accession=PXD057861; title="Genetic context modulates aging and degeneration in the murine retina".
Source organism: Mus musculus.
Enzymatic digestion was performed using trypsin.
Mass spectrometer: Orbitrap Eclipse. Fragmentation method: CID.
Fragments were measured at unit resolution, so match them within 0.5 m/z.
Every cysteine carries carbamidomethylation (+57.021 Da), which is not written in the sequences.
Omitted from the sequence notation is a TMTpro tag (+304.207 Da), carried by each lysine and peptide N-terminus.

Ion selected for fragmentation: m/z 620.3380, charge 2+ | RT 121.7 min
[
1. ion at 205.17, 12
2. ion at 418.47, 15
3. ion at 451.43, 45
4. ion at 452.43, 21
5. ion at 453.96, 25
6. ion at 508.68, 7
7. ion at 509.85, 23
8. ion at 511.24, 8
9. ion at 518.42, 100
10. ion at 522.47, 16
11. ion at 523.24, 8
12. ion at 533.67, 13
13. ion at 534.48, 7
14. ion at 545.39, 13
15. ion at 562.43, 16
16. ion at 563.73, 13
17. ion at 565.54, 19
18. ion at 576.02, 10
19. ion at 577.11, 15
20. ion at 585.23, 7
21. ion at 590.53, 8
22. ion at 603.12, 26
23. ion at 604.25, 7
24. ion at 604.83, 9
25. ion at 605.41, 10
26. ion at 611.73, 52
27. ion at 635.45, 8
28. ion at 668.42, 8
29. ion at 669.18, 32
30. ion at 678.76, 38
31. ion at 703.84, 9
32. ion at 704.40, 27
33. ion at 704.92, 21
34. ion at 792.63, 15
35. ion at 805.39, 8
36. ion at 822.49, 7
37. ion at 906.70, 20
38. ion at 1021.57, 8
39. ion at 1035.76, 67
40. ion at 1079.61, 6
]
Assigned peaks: y1 205.17; y4 562.43; y6 822.49; b1 418.47; b2 565.54; b3 678.76; b4 792.63; b5 906.70; b6 1035.76; y4-NH3 545.39; precursor-H2O++ 611.73
Sequences that fit: {"IFINNEW": 0.98}
Calculated mass: 1238.6620 Da
Explained intensity: 35%
Backbone bonds with an ion: 6 of 6
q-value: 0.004
Observed mass: 1238.661 Da